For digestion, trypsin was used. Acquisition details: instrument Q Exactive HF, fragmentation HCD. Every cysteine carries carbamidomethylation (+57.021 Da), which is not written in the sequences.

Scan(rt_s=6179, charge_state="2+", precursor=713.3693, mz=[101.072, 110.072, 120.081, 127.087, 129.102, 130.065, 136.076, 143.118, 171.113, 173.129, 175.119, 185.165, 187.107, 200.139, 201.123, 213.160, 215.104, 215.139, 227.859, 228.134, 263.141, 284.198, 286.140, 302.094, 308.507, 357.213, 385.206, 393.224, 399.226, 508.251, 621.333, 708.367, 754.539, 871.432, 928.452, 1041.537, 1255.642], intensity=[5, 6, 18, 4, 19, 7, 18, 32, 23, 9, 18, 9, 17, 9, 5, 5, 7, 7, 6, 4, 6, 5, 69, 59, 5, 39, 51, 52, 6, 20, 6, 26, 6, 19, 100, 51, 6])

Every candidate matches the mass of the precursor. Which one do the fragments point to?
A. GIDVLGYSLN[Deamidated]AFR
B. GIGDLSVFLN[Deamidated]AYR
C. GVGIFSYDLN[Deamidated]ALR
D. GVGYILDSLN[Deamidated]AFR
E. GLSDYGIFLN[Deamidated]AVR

Which one? A, GIDVLGYSLN[Deamidated]AFR.

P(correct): 0.99
Fragment annotation:
120.081 immonium F
136.076 immonium Y
143.118 a2
171.113 b2
173.129 int(SL-CO)
175.119 y1
185.165 int(VL-CO)
187.107 int(DV-CO)
201.123 int(SL)
213.160 int(VL)
215.104 int(DV)
286.140 b3
357.213 a4
385.206 b4
393.224 y3
508.251 y4
621.333 y5
708.367 y6
871.432 y7
928.452 y8
1041.537 y9
1255.642 y11